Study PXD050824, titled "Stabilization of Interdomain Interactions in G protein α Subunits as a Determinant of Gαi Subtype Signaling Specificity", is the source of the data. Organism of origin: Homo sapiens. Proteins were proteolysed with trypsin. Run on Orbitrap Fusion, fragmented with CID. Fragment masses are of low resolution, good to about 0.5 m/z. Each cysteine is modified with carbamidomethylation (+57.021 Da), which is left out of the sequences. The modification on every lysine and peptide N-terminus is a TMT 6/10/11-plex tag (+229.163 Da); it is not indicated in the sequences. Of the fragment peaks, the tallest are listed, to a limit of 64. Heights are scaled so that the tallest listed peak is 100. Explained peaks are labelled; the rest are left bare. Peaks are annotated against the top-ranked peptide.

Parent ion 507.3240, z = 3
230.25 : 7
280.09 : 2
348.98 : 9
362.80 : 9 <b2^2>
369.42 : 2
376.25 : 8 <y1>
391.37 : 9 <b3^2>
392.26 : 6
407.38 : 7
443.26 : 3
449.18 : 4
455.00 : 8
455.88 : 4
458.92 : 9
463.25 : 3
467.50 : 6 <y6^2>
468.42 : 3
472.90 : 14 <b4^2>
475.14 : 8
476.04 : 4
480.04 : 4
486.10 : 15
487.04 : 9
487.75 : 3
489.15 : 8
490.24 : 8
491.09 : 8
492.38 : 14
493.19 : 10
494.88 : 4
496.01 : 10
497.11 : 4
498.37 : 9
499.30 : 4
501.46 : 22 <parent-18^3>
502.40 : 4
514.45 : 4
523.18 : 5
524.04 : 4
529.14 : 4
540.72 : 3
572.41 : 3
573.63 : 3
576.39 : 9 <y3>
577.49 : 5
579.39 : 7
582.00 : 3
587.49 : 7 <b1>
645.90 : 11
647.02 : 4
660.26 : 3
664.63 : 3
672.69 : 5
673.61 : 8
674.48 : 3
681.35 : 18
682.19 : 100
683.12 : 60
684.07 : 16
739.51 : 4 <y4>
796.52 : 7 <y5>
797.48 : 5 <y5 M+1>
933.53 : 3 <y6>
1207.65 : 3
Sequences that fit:
#1 KHGYTVK	99%
Mods: only the fixed ones; Explained intensity: 18%; Cleavages seen: 5 of 6; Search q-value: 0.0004; Taxon: Homo sapiens; Neutral mass: 1518.950 Da; Residues the ladder does not order: T5-V6